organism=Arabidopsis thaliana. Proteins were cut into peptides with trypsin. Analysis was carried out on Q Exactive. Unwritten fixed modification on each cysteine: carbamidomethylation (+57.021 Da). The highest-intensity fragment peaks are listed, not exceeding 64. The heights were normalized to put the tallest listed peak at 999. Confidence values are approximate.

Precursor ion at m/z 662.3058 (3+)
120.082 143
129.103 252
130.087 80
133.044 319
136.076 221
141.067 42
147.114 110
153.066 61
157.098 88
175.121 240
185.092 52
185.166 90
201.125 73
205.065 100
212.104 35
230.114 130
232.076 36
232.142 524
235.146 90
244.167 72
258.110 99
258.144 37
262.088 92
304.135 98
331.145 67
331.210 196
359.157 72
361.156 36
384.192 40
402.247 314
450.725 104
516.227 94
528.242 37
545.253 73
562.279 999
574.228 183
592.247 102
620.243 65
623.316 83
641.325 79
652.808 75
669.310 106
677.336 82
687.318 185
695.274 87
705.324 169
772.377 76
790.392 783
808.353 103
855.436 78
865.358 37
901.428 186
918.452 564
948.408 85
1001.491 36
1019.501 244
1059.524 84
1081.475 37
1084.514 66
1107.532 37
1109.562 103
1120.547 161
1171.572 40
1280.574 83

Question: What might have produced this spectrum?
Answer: {"VGM(ox)GSGSICTTQEVCAVGR": "99%"}

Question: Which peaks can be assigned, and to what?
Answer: 175.12 is y1, 232.14 is y2, 331.21 is y3, 402.25 is y4, 562.28 is y5, 790.39 is y7, 918.45 is y8, 1019.50 is y9, 1120.55 is y10, 1280.57 is y11, 157.10 is b2, 304.14 is b3, 361.16 is b4, 592.25 is b7, 705.32 is b8, 865.36 is b9, 545.25 is y5-NH3, 772.38 is y7-H2O, 901.43 is y8-NH3, 450.73 is y8-H2O 2+, 1001.49 is y9-H2O, 384.19 is b5-CH4SO, 528.24 is b7-CH4SO, 574.23 is b7-H2O, 641.33 is b8-CH4SO, 687.32 is b8-H2O, 129.10 is a2, 677.34 is a8, 201.13 is int SI, 205.07 is int GM(ox), 212.10 is int TQ-H2O, 230.11 is int TQ, 232.08 is int CA, 258.11 is int QE, 258.14 is int GSI, 262.09 is int CT, 331.15 is int VCA, 359.16 is int TQE, 133.04 is imm(C(cam))

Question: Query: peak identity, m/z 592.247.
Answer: It is b7 at m/z 592.247: the first 7 residues (VGMGSGS), charge 1+.